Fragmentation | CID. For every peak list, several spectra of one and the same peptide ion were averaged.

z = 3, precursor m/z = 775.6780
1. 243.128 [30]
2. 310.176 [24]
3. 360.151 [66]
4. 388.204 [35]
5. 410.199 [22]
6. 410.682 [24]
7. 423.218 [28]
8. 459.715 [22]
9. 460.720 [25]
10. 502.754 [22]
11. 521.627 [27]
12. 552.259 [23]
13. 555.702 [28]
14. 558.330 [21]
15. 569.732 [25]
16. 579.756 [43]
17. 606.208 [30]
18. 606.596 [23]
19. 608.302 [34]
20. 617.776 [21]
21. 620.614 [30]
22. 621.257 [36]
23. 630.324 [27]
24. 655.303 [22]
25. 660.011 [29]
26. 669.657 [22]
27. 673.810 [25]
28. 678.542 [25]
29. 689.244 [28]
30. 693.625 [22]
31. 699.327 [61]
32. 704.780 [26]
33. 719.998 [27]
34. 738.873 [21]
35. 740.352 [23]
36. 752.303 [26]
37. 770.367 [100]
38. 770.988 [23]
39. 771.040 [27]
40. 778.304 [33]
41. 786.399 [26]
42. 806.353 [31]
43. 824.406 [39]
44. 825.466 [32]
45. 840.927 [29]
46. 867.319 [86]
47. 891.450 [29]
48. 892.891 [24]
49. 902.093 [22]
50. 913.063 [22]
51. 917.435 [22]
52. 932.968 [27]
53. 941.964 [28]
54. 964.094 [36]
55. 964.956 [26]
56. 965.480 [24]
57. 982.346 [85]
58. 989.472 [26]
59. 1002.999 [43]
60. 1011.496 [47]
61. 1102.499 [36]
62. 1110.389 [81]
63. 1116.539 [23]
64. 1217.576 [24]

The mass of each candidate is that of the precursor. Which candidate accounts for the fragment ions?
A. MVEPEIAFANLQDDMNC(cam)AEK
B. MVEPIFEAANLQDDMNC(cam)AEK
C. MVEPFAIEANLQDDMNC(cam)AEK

A, that is, MVEPEIAFANLQDDMNC(cam)AEK.

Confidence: 0.99
Assignments:
y5+	621.26
y6+ +M	752.30
y7+ +D	867.32
y8+ +D	982.35
y9+ +Q	1110.39
y9++	555.70
y12++ +ANL	704.78
y13++ +F	778.30
b3+ +MVE	360.15
b6+ +PEI	699.33
b7+ +A	770.37
b8+ +F	917.44
b10+ +AN	1102.50